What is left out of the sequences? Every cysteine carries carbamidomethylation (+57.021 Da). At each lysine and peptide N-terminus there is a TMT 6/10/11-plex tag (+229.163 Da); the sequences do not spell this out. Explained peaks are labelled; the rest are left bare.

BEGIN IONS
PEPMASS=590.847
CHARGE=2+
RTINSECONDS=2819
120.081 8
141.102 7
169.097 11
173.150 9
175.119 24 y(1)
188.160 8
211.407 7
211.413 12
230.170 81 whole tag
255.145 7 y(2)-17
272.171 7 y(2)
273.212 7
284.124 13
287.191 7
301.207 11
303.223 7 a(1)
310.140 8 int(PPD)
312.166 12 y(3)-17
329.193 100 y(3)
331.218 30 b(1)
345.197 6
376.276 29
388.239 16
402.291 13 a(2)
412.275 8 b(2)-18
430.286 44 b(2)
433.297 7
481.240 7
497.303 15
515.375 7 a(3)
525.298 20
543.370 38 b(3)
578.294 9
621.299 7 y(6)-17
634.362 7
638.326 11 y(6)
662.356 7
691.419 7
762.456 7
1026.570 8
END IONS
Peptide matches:
1) TVLPPDGPR (99%)
Theoretical neutral mass: 1179.6815 Da; Matched intensity: 62%; Cleavages seen: 6 of 8

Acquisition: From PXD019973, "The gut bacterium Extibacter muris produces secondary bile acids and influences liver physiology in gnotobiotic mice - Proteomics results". The sample was obtained from Mus musculus. Recorded for this sample: material: liver. Digestion: trypsin. Recorded on Q Exactive HF.